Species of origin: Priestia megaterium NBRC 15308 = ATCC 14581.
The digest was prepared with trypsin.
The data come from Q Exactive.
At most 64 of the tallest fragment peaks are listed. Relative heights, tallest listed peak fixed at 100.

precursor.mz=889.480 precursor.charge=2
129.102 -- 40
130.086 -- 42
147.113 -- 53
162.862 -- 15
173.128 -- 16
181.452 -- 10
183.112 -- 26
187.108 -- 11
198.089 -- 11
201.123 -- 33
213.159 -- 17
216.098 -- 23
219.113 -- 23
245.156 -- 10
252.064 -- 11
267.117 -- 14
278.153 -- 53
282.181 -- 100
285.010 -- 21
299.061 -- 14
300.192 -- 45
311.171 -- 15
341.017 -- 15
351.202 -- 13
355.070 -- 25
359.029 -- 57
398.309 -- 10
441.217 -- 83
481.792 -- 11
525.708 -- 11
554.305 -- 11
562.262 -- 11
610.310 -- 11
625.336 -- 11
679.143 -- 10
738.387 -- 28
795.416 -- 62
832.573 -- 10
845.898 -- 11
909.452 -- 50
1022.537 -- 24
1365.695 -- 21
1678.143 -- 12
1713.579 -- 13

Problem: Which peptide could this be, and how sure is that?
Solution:
#1 LSVLSQQLNGPSIYMK [99%]

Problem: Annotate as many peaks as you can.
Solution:
- 129.102: y1-H2O
- 130.086: y1-NH3
- 147.113: y1
- 173.128: a2
- 183.112: b2-H2O
- 187.108: internal SV
- 198.089: internal SQ-H2O
- 201.123: b2
- 213.159: internal VL
- 216.098: internal SQ
- 278.153: y2
- 282.181: b3-H2O
- 300.192: b3
- 441.217: y3
- 554.305: y4
- 738.387: y6
- 795.416: y7
- 909.452: y8
- 1022.537: y9
- 1365.695: y12

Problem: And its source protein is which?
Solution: Pyridoxal phosphate-dependent enzyme, D-cysteine deulfhydrase family protein (BG04_827, A0A0B6AAP6), residues 21 to 36.

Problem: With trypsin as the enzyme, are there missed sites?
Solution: The peptide contains none.

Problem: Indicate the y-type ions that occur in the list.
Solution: y1, y2, y3, y4, y6, y7, y8, y9 and y12.

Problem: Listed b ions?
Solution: b2 and b3.